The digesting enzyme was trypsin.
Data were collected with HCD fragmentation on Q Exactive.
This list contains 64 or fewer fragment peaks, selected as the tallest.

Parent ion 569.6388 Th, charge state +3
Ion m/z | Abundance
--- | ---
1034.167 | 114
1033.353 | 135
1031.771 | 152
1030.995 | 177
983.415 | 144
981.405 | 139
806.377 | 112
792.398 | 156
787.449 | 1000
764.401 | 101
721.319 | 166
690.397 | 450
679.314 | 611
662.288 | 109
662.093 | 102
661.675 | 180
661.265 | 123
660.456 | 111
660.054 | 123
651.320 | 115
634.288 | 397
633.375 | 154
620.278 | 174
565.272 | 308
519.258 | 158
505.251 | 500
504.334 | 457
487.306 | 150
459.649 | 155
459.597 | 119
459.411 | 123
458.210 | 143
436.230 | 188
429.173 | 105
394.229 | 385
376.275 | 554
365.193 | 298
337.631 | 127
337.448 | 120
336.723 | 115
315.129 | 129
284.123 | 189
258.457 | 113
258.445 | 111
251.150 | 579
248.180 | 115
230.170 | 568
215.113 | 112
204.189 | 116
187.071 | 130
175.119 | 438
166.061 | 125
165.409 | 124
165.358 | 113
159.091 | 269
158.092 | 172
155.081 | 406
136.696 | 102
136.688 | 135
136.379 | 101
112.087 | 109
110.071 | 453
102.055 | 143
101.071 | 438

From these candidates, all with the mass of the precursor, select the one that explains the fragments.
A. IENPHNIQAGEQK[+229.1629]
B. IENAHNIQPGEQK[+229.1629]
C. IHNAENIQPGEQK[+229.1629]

It's C: IHNAENIQPGEQK[+229.1629].

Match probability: 99%
Peaks accounted for: 101.071 -> imm. Q, 102.055 -> imm. E, 110.071 -> imm. H, 155.081 -> internal PG, 187.071 -> internal GE, 230.170 -> intact tag, 251.150 -> b2, 284.123 -> internal PGE, 315.129 -> internal NAE, 365.193 -> b3, 376.275 -> y1, 394.229 -> y5 2+, 429.173 -> internal NAEN, 436.230 -> b4, 487.306 -> y2-NH3, 504.334 -> y2, 565.272 -> b5, 633.375 -> y3, 651.320 -> a6, 662.288 -> b6-NH3, 679.314 -> b6, 690.397 -> y4, 764.401 -> a7, 787.449 -> y5, 792.398 -> b7